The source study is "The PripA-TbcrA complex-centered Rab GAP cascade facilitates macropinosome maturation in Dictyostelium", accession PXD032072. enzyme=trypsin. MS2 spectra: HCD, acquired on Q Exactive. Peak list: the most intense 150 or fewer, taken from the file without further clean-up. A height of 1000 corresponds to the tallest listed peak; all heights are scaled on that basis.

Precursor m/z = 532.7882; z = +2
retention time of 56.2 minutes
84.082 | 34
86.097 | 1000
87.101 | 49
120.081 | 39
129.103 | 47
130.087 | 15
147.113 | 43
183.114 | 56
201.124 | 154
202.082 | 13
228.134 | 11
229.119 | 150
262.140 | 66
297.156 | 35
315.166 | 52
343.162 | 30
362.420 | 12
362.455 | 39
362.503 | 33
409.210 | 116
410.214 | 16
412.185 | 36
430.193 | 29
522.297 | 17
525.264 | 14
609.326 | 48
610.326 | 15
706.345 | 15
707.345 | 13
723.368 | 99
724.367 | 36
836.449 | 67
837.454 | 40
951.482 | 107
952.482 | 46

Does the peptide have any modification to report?
No.

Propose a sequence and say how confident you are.
IDINSLFDK (99%)

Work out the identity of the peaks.
147.113 [y1] | 262.140 [y2] | 409.210 [y3] | 522.297 [y4] | 609.326 [y5] | 723.368 [y6] | 836.449 [y7] | 951.482 [y8] | 229.119 [b2] | 129.103 [y1-H2O] | 130.087 [y1-NH3] | 706.345 [y6-NH3] | 525.264 [b5-H2O] | 201.124 [a2] | 202.082 [internal NS] | 228.134 [internal IN] | 297.156 [internal INS-H2O] | 315.166 [internal INS] | 343.162 [internal DIN] | 430.193 [internal DINS] | 84.082 [immonium K-NH3] | 86.097 [immonium L/I] | 120.081 [immonium F] | 87.101 [immonium L/I+i] | 410.214 [y3+i] | 610.326 [y5+i] | 707.345 [y6-NH3+i] | 724.367 [y6+i] | 837.454 [y7+i] | 952.482 [y8+i]

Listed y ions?
y1, y2, y3, y4, y5, y6, y7 and y8.

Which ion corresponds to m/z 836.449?
Assignment for m/z 836.449: y7, i.e. the last 7 residues (INSLFDK), charge 1+.

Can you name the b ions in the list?
b2.